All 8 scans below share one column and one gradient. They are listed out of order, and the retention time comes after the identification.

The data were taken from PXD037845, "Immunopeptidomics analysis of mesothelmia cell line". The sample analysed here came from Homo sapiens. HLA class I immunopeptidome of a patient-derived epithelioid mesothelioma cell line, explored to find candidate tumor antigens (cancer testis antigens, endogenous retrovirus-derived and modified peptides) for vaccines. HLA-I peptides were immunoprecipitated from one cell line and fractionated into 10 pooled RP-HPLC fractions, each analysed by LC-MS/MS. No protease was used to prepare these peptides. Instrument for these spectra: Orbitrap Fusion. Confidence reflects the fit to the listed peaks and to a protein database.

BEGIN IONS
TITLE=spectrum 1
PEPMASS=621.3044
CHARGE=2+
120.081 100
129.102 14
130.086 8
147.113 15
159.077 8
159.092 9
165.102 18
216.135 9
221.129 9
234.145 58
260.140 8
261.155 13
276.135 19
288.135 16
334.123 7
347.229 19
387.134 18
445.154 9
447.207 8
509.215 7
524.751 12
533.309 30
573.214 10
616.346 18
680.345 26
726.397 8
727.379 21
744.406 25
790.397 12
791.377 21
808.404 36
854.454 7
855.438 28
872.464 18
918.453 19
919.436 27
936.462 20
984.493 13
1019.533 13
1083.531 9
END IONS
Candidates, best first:
1. GTFQQM[Oxidation]WISK	99%
Peak identities: 120.081 imm F, 234.145 y2, 808.404 y6, 533.309 y4, 919.436 y7-17, 680.345 y5, 744.406 y6-64, 791.377 y6-17, 936.462 y7, 918.453 y7-18, 276.135 int FQ, 347.229 y3, 872.464 y7-64, 616.346 y5-64, 288.135 b3-18, 147.113 y1, 129.102 y1-18, 1019.533 y8-64, 790.397 y6-18, 216.135 y2-18, 1083.531 y8, 159.092 imm W, 447.207 int M[Oxidation]WI, 130.086 y1-17, 159.077 b2, 334.123 int M[Oxidation]W
Eluted at 48.0 min

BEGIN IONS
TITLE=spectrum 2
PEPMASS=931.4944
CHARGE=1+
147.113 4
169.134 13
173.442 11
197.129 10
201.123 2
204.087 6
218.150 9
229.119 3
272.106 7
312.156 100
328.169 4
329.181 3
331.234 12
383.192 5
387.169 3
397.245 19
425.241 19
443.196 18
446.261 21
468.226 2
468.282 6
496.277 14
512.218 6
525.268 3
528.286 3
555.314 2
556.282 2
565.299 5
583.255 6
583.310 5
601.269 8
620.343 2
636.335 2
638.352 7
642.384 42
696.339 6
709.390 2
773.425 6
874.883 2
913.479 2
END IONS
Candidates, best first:
1. ASMPVDIAK	99%
Peak identities: 312.156 int PVD, 642.384 y6, 446.261 y4, 425.241 int PVDI, 443.196 int MPVD, 496.277 int PVDIA, 331.234 y3, 218.150 y2, 601.269 b6, 773.425 y7, 583.255 b6-18, 696.339 b7-18, 147.113 y1, 328.169 int MPV, 387.169 b4, 468.226 b5-18, 913.479 parent-18
Eluted at 38.0 min

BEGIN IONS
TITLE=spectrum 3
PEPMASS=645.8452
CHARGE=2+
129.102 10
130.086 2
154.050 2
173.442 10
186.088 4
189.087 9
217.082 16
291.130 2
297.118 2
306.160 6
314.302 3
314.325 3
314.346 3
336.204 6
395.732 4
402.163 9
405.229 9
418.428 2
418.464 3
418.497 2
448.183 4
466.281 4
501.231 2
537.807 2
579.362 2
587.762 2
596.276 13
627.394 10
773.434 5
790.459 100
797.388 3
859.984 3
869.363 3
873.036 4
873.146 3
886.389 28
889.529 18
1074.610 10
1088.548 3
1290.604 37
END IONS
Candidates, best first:
1. SEGQVPNLKRY	99%
Peak identities: 790.459 y6, 889.529 y7, 217.082 b2, 1074.610 y9, 402.163 b4, 189.087 a2, 773.434 y6-17, 395.732 y6^2, 466.281 y3, 186.088 int GQ, 501.231 b5, 537.807 y9^2, 579.362 y4
Eluted at 33.6 min

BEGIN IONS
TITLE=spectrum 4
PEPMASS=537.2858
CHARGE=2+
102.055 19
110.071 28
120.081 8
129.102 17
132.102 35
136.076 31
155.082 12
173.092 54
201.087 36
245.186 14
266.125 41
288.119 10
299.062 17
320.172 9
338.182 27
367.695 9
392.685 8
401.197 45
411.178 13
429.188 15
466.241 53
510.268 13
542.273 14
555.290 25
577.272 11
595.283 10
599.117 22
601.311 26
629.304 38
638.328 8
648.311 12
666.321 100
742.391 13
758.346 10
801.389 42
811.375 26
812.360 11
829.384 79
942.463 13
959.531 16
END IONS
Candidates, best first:
1. AESIHQYLL	98%
Peak identities: 666.321 b6, 829.384 b7, 173.092 a2, 466.241 int SIHQ, 801.389 a7, 266.125 int HQ, 201.087 b2, 132.102 y1, 136.076 imm Y, 110.071 imm H, 338.182 int SIH, 811.375 b7-18, 102.055 imm E, 245.186 y2, 942.463 b8, 648.311 b6-18, 812.360 b7-17, 288.119 b3, 320.172 int SIH-18, 638.328 a6
Probable co-eluting peptide: QGGWLSEAII (2+, m/z 537.28): 429.188 b4, 542.273 b5, 629.304 b6, 758.346 b7
Eluted at 54.7 min

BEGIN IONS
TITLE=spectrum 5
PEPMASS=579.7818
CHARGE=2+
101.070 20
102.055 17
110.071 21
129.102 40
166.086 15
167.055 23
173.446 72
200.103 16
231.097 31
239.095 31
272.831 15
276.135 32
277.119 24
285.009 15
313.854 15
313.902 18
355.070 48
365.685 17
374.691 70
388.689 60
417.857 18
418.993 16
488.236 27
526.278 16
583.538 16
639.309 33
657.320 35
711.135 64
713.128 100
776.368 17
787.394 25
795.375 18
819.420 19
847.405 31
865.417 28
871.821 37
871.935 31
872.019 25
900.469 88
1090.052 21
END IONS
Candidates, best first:
1. EELERHAQF	99%
Peak identities: 900.469 y7, 388.689 b6-18^2, 657.320 b5, 639.309 b5-18, 276.135 y2-18, 231.097 a2, 847.405 b7-18, 865.417 b7, 488.236 b8-18^2, 277.119 y2-17, 110.071 imm H, 101.070 imm Q, 776.368 b6-18, 102.055 a1, 166.086 y1
Eluted at 30.9 min

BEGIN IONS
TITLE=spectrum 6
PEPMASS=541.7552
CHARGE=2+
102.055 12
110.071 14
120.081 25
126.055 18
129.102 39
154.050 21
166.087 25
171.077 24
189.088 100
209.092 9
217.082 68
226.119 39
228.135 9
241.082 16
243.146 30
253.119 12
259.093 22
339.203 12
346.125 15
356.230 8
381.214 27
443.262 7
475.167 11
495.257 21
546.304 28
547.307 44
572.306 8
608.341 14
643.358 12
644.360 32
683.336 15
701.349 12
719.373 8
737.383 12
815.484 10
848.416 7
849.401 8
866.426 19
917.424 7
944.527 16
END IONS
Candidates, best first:
1. SEEELNKSF	99%
Peak identities: 189.088 a2, 217.082 b2, 243.146 int NK, 381.214 y3, 120.081 imm F, 166.087 y1, 259.093 int EE, 495.257 y4, 866.426 y7, 241.082 int EE-18, 346.125 b3, 608.341 y5, 737.383 y6, 253.119 y2, 102.055 imm E, 475.167 b4, 228.135 int LN, 356.230 int LNK, 719.373 y6-18, 849.401 y7-17, 848.416 y7-18, 443.262 int LNKS, 917.424 b8
Eluted at 34.5 min

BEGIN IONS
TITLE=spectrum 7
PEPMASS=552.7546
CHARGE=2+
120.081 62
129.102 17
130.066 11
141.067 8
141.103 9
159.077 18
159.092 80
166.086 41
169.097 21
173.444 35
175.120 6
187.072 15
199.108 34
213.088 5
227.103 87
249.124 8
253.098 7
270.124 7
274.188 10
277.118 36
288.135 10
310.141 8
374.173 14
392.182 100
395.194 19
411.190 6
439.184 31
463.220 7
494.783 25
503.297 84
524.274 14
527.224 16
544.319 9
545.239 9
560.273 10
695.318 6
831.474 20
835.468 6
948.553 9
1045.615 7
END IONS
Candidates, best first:
1. GEWTAPAPEF	99%
Peak identities: 392.182 y3, 227.103 int PE, 159.092 imm W, 120.081 imm F, 166.086 y1, 277.118 y2-18, 199.108 int PE-28, 169.097 int AP, 395.194 int PAPE, 159.077 a2, 527.224 b5-18, 187.072 b2, 374.173 y3-18, 288.135 int WT, 560.273 y5, 545.239 b5, 141.103 int AP-28, 270.124 int WT-18, 463.220 y4, 695.318 b7-18
Eluted at 76.7 min

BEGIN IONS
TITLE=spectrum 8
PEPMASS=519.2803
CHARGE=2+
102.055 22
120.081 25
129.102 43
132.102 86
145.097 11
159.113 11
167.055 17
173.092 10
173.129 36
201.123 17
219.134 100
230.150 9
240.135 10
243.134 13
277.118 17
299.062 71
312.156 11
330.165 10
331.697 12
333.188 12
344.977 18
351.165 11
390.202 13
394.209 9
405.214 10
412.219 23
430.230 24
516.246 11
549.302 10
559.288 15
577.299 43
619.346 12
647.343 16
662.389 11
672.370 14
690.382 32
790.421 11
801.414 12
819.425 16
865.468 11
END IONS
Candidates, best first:
1. ATKEFIESL	99%
Peak identities: 219.134 y2, 132.102 y1, 577.299 b5, 690.382 b6, 120.081 imm F, 430.230 b4, 412.219 b4-18, 102.055 imm E, 201.123 y2-18, 277.118 int EF, 819.425 b7, 559.288 b5-18, 672.370 b6-18, 390.202 int EFI, 243.134 int IE, 801.414 b7-18, 865.468 y7, 145.097 a2, 662.389 a6, 405.214 int KEF, 330.165 y3-18, 549.302 a5, 173.092 b2, 230.150 int TK
Eluted at 55.0 min